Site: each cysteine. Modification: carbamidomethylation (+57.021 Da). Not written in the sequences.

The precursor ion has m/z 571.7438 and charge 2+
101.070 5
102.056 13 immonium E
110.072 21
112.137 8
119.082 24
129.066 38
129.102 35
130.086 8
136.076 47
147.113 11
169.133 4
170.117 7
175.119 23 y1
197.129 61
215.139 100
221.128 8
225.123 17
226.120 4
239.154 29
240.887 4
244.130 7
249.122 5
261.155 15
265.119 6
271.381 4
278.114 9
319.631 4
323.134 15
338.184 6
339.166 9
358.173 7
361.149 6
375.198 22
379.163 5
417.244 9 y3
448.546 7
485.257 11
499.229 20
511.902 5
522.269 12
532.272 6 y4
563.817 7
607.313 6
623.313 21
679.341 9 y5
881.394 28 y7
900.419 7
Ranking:
  TCSDFDIER | 0.90
PTMs: only the fixed ones
Chemical formula: C46H71N13O19S
Error: +1.8 ppm
Backbone bonds with an ion: 5 of 8
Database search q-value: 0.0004
Observed mass: 1141.473 Da

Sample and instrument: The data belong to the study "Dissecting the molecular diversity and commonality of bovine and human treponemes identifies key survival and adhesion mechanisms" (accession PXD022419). Experimental condition: organism: Treponema pedis; material: cell pellet. The protease used was trypsin. The measurements were made on Q Exactive.